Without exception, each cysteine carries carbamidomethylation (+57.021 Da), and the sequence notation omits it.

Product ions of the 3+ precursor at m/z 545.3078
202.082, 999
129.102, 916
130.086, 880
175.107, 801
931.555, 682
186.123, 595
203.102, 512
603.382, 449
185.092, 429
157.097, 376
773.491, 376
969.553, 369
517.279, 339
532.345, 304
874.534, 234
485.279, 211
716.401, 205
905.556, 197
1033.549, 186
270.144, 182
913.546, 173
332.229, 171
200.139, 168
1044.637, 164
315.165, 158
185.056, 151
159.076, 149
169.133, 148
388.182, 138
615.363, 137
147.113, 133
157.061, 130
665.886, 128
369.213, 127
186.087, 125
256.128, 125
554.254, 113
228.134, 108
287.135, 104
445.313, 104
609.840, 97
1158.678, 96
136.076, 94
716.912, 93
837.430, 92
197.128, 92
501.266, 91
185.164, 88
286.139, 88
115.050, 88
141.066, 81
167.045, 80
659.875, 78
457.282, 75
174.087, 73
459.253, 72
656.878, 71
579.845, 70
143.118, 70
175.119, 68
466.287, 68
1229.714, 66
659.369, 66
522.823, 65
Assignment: TTTTANLGTGLASLGKK, probability 99%
Molecular formula: C69H124N20O25; Calculated monoisotopic mass: 1632.9046 Da; Precursor error: -1.9 ppm; Matched intensity: 61%; Bond coverage: 13 of 16; Observed mass: 1632.902 Da; Order taken from the database: G10-L11, G15-K16
Identified fragments: 147.11 = y(1) | 332.23 = y(3) | 445.31 = y(4) | 532.35 = y(5) | 603.38 = y(6) | 773.49 = y(8) | 874.53 = y(9) | 931.56 = y(10) | 1044.64 = y(11) | 522.82 = y(11)++ | 1158.68 = y(12) | 579.85 = y(12)++ | 1229.71 = y(13) | 615.36 = y(13)++ | 665.89 = y(14)++ | 203.10 = b(2) | 129.10 = y(1)-H2O | 130.09 = y(1)-NH3 | 913.55 = y(10)-H2O | 656.88 = y(14)-H2O++ | 185.09 = b(2)-H2O | 286.14 = b(3)-H2O | 175.11 = a(2) | 141.07 = int(GT-H2O) | 159.08 = int(GT) | 186.09 = int(AN) | 186.12 = int(GK) | 200.14 = int(NL-CO) | 228.13 = int(NL) | 287.14 = int(TAN) | 388.18 = int(TTAN)

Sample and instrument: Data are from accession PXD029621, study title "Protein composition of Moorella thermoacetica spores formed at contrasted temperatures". The sample comes from Moorella thermoacetica ATCC 39073. The study asks how sporulation temperature affects the structure and protein composition of Moorella thermoacetica spores. Spores were produced at the optimal (55 °C) or low-limit (45 °C) temperature, and total spore protein extracts were compared by label-free shotgun proteomics on three biological replicates per temperature. Experimental condition: strain: ATCC 39073; material: spores; treatment: sporulation at 55 °C; medium: meat liver agar; extract: total spore protein extract. Peptides were produced with trypsin as the protease. Which instrument and fragmentation? Exactive Plus and HCD.